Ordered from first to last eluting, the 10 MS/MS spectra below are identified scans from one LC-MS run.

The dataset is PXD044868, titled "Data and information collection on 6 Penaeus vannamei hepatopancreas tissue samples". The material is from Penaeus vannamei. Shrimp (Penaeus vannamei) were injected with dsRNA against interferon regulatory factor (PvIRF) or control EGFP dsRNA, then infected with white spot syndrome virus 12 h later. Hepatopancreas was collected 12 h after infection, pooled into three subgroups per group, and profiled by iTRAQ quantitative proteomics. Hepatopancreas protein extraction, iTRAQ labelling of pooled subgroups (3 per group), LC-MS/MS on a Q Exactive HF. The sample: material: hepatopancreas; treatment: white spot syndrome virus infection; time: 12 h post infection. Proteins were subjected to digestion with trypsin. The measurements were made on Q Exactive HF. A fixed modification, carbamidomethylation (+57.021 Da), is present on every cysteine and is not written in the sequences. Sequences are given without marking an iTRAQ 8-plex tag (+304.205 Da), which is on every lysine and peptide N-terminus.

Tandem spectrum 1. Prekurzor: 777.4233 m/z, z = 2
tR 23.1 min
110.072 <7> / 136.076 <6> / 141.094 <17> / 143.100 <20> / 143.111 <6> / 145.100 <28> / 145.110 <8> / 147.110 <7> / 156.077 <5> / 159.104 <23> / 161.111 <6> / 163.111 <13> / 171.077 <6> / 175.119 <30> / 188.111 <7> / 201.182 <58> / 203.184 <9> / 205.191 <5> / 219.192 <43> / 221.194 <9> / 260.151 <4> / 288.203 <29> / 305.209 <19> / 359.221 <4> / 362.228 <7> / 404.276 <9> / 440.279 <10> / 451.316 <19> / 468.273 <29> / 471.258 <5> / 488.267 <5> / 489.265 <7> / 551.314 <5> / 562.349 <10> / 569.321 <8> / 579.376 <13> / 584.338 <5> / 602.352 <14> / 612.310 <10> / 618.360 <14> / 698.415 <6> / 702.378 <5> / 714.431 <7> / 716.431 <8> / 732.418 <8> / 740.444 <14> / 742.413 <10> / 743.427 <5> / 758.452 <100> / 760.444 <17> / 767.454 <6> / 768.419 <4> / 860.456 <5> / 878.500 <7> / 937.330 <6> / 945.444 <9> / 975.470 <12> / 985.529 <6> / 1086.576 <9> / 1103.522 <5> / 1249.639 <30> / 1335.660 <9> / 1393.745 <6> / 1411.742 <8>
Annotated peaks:
- 136.076: immonium Y
- 440.279: a1
- 451.316: y1
- 468.273: b1
- 551.314: b2-H2O
- 562.349: y2-NH3
- 569.321: b2
- 579.376: y2
- 768.419: precursor-H2O^2
- 860.456: b4
- 975.470: b5
- 985.529: y5
- 1086.576: y6
- 1103.522: b6
Best match: YTYQDQK
How sure: 95%
Modifications: only the fixed ones
Elemental formula: C56[13C]14H108N16[15N]2O21
Theoretical neutral mass: 1552.8347 Da
Precursor mass error: -1.7 ppm
Bonds covered: 5 of 6

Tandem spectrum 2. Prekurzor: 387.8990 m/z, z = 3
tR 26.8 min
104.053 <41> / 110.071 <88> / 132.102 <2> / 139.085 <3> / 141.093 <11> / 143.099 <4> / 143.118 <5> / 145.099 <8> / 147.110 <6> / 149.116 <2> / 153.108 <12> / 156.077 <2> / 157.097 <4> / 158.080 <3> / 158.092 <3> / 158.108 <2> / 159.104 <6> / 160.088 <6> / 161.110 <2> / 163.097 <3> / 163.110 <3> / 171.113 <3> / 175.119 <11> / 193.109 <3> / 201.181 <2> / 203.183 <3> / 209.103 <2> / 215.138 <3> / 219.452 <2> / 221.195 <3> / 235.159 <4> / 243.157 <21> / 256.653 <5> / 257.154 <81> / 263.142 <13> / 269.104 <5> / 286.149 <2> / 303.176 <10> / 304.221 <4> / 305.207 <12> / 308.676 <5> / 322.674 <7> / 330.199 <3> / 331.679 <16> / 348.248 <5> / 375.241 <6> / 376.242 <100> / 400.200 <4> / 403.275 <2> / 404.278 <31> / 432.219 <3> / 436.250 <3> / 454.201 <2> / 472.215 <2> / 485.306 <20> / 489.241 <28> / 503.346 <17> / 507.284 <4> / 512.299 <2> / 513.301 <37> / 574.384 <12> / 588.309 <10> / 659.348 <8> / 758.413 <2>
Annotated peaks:
- 158.092: y1-NH3
- 175.119: y1
- 286.149: y3-NH3
- 303.176: y3
- 404.278: b1
- 432.219: y4
- 472.215: y5-NH3
- 489.241: y5
- 503.346: b2
- 574.384: b3
- 588.309: y6
- 659.348: y7
- 758.413: y8
Best match: VVAVGEGAR
How sure: 99%
Modifications: only the fixed ones
Elemental formula: C43[13C]7H88N15[15N]O15
Theoretical neutral mass: 1160.6820 Da
Precursor mass error: -5.9 ppm
Bonds covered: 7 of 8

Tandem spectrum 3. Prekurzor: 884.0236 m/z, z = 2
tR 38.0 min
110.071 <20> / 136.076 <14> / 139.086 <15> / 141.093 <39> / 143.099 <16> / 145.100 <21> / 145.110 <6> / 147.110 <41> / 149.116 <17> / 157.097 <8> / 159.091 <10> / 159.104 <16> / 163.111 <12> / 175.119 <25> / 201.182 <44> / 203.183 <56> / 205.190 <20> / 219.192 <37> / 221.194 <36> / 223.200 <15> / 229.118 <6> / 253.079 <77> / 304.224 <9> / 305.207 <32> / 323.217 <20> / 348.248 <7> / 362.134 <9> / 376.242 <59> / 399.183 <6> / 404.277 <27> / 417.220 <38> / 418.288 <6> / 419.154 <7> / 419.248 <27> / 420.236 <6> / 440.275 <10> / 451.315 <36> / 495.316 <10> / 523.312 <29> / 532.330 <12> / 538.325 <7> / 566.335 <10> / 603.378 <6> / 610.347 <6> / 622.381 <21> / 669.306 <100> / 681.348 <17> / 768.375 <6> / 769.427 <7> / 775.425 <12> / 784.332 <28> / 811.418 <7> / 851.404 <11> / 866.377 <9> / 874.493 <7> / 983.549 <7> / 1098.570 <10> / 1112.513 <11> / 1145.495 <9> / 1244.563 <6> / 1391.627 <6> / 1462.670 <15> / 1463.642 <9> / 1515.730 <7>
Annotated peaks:
- 404.277: b1
- 451.315: y1
- 532.330: b2
- 566.335: y2
- 603.378: b3
- 775.425: b5
- 874.493: b6
Best match: VQAGDVITIDK
How sure: 90%
Modifications: only the fixed ones
Elemental formula: C64[13C]14H135N19[15N]2O24
Theoretical neutral mass: 1766.0399 Da
Precursor mass error: -4.1 ppm
Bonds covered: 7 of 10
Probable second peptide in the scan: AFVFVDNHDNQR, charge 2, m/z 883.44; its peaks: y1 175.119, y3 417.220, b2 523.312, b3 622.381, y5 669.306, b6 983.549

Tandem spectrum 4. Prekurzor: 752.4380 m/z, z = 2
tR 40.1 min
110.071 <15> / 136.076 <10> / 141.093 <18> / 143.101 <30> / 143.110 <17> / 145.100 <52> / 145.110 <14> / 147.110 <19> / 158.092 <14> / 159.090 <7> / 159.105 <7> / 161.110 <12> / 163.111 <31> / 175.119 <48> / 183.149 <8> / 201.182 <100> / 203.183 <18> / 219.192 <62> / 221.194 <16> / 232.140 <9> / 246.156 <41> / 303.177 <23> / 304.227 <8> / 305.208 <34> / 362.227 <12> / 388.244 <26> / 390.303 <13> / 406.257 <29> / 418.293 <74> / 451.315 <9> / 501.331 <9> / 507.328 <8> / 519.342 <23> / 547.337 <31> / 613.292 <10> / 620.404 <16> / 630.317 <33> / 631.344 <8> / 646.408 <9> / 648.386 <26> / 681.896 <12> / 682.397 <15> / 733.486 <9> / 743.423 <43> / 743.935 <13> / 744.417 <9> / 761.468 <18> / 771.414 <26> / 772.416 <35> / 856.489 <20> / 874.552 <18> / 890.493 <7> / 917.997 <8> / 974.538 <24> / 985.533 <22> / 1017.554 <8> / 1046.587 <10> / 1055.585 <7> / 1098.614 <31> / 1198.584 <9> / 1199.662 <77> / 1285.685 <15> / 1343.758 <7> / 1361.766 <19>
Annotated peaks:
- 158.092: y1-NH3
- 175.119: y1
- 232.140: y2
- 303.177: y3
- 406.257: b1
- 501.331: b2-H2O
- 519.342: b2
- 613.292: y6-NH3
- 630.317: y6
- 648.386: b3
- 743.423: precursor-H2O^2
- 761.468: b4
- 856.489: y8
- 874.552: b5
- 985.533: y9
- 1098.614: y10
Best match: TIEILPTEAGR
How sure: 99%
Modifications: only the fixed ones
Elemental formula: C59[13C]7H114N17[15N]O21
Theoretical neutral mass: 1502.8611 Da
Precursor mass error: +0.2 ppm
Bonds covered: 8 of 10

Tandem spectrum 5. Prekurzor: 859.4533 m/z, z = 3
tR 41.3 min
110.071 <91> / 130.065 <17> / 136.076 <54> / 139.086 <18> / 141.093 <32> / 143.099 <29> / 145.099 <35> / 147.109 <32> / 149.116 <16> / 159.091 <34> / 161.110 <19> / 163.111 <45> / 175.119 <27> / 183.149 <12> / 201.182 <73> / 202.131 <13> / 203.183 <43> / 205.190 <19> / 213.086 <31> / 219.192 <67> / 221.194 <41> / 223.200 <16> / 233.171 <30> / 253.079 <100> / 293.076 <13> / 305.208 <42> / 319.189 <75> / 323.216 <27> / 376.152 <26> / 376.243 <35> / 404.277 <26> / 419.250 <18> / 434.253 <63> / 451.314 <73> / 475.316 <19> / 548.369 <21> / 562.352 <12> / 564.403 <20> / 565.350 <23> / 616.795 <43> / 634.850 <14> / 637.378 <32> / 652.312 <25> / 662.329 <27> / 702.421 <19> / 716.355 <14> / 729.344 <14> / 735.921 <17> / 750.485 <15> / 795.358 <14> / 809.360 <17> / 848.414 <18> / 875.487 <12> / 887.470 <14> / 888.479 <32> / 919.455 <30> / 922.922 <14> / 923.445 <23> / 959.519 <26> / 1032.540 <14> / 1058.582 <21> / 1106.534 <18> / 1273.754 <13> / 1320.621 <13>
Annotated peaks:
- 110.071: immonium H
- 136.076: immonium Y
- 159.091: immonium W
- 434.253: b1
- 451.314: y1
- 564.403: y2
- 616.795: b8^2
- 637.378: y8^2
- 652.312: b9^2
- 750.485: y3
- 848.414: b13-H2O^2
- 959.519: y14^2
- 1273.754: y8
Best match: EPQTYHGDAPPDTLWLK
How sure: 90%
Modifications: only the fixed ones
Elemental formula: C104[13C]14H178N28[15N]2O34
Theoretical neutral mass: 2575.3532 Da
Precursor mass error: -5.9 ppm
Bonds covered: 7 of 16

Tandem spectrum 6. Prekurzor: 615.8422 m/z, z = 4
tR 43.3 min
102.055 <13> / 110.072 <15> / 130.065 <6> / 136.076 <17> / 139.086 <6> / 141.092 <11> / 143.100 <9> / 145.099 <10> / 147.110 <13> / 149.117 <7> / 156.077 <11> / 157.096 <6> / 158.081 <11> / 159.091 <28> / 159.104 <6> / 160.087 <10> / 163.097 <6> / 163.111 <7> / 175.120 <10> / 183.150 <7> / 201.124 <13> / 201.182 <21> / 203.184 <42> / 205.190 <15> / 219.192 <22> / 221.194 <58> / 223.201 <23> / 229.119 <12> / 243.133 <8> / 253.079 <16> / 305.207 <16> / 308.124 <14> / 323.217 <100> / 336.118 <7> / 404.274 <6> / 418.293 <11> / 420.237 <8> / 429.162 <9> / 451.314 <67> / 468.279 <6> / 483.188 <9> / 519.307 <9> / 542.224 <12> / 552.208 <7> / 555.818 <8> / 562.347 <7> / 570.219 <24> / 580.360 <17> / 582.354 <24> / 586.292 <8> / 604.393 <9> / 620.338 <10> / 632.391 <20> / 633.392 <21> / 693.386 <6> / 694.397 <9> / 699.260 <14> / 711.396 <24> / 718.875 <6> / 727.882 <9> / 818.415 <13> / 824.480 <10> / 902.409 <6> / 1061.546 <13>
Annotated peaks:
- 102.055: immonium E
- 110.072: immonium H
- 418.293: b1
- 451.314: y1
- 555.818: b7^2
- 562.347: y2-H2O
- 580.360: y2
- 620.338: b8^2
- 718.875: b10-H2O^2
- 727.882: b10^2
Best match: LHLVNNDESQLEALEK
How sure: 90%
Modifications: only the fixed ones
Elemental formula: C93[13C]14H178N28[15N]2O35
Theoretical neutral mass: 2459.3481 Da
Precursor mass error: -3.4 ppm
Bonds covered: 6 of 15

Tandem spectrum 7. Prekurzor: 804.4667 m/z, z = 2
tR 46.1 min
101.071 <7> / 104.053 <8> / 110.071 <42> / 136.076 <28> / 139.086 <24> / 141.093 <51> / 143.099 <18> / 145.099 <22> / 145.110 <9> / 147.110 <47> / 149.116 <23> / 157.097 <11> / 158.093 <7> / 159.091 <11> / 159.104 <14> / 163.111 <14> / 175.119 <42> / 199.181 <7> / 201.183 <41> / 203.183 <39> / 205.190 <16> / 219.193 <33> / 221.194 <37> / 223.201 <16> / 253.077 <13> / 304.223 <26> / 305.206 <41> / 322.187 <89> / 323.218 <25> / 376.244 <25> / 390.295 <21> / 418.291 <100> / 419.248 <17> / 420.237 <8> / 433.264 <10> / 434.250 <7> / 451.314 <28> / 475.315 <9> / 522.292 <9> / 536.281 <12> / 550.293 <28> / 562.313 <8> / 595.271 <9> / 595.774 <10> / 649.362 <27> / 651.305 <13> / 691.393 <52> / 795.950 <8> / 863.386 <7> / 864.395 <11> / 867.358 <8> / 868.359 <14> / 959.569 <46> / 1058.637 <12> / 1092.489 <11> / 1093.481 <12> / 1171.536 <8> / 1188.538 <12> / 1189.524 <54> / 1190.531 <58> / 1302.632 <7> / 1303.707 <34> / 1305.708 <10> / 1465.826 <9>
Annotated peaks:
- 101.071: immonium Q
- 104.053: immonium M
- 136.076: immonium Y
- 158.093: y1-NH3
- 175.119: y1
- 419.248: b1
- 522.292: a2
- 550.293: b2
- 649.362: b3
- 795.950: precursor-NH3^2
- 959.569: y8
- 1058.637: y9
- 1303.707: b9-NH3
Best match: NMVPQYAIVLR
How sure: 90%
Modifications: only the fixed ones
Elemental formula: C66[13C]7H122N19[15N]O18S
Theoretical neutral mass: 1606.9172 Da
Precursor mass error: +1.0 ppm
Bonds covered: 4 of 10

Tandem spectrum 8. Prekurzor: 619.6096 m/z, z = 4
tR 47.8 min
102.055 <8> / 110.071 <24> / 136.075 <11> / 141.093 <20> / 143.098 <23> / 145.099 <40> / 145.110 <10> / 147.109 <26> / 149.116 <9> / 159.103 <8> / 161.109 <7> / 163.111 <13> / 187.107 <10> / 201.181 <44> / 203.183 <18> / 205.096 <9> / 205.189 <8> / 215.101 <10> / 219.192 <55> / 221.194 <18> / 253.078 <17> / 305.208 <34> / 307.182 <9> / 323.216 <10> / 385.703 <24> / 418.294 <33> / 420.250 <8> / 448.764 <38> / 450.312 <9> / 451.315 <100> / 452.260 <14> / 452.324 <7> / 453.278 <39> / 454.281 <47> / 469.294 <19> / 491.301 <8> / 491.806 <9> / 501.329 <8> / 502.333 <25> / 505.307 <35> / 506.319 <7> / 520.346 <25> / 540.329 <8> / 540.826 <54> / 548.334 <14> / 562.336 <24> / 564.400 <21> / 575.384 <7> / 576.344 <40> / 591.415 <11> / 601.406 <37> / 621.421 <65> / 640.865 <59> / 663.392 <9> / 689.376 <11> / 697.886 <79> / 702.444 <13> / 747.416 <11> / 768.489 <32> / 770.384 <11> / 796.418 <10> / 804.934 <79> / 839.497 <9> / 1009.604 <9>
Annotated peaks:
- 102.055: immonium E
- 110.071: immonium H
- 187.107: int VD-CO
- 205.096: int FG
- 215.101: int VD
- 418.294: b1
- 420.250: b5^2
- 448.764: b6^2
- 451.315: y1
- 505.307: b7^2
- 540.826: b8^2
- 564.400: y2
- 575.384: a3
- 576.344: b9^2
- 621.421: y3
- 640.865: b10^2
- 689.376: b11-NH3^2
- 697.886: b11^2
- 702.444: b4
- 747.416: b12^2
- 768.489: y4
- 796.418: b13-NH3^2
- 804.934: b13^2
- 839.497: b5
- 1009.604: b7
Best match: IGQVHGIAAENVDVFGLK
How sure: 99%
Modifications: only the fixed ones
Elemental formula: C98[13C]14H183N29[15N]2O31
Theoretical neutral mass: 2474.4107 Da
Precursor mass error: -0.6 ppm
Bonds covered: 15 of 17

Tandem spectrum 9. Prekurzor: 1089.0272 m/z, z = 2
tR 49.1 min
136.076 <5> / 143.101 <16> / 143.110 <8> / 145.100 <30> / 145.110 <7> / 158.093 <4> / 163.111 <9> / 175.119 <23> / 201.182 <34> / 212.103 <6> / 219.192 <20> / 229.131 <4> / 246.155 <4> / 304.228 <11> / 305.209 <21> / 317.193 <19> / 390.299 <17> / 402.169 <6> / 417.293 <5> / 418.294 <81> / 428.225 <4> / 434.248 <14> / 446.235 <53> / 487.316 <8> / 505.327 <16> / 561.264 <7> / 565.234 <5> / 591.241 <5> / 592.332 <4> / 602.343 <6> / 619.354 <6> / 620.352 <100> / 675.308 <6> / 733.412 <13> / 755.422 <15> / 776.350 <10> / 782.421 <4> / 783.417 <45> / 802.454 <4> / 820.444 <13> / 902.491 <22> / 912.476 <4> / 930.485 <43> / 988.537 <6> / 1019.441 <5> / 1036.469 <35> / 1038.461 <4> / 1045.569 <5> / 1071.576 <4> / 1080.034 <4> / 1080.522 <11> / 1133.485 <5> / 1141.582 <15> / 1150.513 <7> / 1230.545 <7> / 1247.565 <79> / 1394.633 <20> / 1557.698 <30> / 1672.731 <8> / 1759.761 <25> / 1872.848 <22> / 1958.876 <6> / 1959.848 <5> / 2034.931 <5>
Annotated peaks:
- 136.076: immonium Y
- 158.093: y1-NH3
- 175.119: y1
- 212.103: int PN
- 229.131: y2-NH3
- 246.155: y2
- 317.193: y3
- 390.299: a1
- 418.294: b1
- 428.225: y4-H2O
- 446.235: y4
- 487.316: b2-H2O
- 505.327: b2
- 561.264: y5
- 591.241: int PYTND
- 602.343: b3-H2O
- 620.352: b3
- 675.308: y6
- 755.422: a4
- 776.350: y7
- 783.417: b4
- 902.491: a5
- 912.476: b5-H2O
- 930.485: b5
- 1019.441: y9-NH3
- 1036.469: y9
- 1080.034: precursor-H2O^2
- 1080.522: precursor-NH3^2
- 1133.485: y10-NH3
- 1141.582: b7
- 1150.513: y10
- 1230.545: y11-NH3
- 1247.565: y11
- 1394.633: y12
- 1557.698: y13
- 1672.731: y14
- 1759.761: y15
Best match: LSDYFPNPYTNDEAAR
How sure: 99%
Modifications: only the fixed ones
Elemental formula: C90[13C]7H141N24[15N]O32
Theoretical neutral mass: 2176.0380 Da
Precursor mass error: +0.9 ppm
Bonds covered: 14 of 15

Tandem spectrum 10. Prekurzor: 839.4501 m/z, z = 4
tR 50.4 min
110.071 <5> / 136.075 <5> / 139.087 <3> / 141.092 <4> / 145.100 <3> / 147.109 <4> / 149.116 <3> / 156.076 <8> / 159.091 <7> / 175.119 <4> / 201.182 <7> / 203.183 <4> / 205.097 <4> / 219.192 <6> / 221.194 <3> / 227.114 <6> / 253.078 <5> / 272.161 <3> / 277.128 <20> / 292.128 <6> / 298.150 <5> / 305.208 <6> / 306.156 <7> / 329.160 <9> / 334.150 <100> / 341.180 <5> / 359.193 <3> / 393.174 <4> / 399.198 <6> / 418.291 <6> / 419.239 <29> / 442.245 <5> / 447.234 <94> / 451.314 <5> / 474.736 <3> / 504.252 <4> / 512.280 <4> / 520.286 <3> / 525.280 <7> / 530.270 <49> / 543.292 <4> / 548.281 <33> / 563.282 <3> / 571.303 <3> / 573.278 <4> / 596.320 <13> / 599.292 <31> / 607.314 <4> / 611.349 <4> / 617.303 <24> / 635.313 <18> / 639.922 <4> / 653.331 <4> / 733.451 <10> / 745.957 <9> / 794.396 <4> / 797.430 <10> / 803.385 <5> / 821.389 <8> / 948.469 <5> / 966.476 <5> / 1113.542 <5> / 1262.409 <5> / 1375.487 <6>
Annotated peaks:
- 136.075: immonium Y
- 159.091: immonium W
- 451.314: y1
- 639.922: y6^2
- 733.451: y4
- 745.957: y8^2
- 794.396: b4
- 948.469: b6-H2O
- 966.476: b6
- 1113.542: b7
Best match: WTSDATFVSSEYWPDIKPGQK
How sure: 90%
Modifications: only the fixed ones
Elemental formula: C134[13C]21H232N35[15N]3O44
Theoretical neutral mass: 3353.7700 Da
Precursor mass error: +0.4 ppm
Bonds covered: 7 of 20